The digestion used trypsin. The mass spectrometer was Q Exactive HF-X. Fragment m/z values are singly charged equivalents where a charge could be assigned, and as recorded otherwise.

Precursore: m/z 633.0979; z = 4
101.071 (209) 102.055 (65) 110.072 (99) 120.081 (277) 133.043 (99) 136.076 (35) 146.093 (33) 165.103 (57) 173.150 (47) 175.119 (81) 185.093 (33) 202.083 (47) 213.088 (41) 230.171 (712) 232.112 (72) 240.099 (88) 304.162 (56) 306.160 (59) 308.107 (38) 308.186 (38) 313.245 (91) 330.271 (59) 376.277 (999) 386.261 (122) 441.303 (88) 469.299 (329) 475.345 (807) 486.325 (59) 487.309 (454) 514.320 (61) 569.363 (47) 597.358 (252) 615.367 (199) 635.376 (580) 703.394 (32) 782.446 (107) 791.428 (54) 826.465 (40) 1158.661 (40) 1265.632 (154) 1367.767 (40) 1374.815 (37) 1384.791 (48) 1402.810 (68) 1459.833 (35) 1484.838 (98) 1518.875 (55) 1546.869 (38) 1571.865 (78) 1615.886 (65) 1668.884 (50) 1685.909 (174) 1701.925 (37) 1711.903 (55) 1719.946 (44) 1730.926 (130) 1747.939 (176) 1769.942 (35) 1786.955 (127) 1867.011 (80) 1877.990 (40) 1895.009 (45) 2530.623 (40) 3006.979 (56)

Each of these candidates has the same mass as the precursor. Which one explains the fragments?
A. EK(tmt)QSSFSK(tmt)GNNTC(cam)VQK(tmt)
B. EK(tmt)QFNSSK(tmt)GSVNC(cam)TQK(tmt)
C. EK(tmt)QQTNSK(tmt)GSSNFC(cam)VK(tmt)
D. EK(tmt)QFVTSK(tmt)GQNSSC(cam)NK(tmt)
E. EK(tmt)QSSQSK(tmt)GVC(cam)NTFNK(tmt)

Option C. b and y ions that find a matching peak: 4 for A, 4 for B, 16 for C, 5 for D and 4 for E.

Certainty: 99%
Marked peaks:
y1: 376.277
y2: 475.345
y3: 635.376
y4: 782.446
y9: 1484.838
y10: 1571.865
y11: 1685.909
y12: 1786.955
b2: 487.309
b3: 615.367
b3++: 308.186
b8: 1402.810
b9: 1459.833
b10: 1546.869
b12: 1747.939
b13: 1895.009
y11-NH3: 1668.884
y12-NH3: 1769.942
b2-H2O: 469.299
b3-H2O: 597.358
b5-H2O: 826.465
b8-H2O: 1384.791
b11-H2O: 1615.886
b12-NH3: 1730.926
b13-NH3: 1877.990
a1: 102.055
a8: 1374.815
a10: 1518.875
a12: 1719.946
a13: 1867.011
internal NS: 202.083
internal FC(cam): 308.107
internal K(tmt)Q: 486.325
imm(Q): 101.071
imm(F): 120.081
imm(C(cam)): 133.043
whole tag: 230.171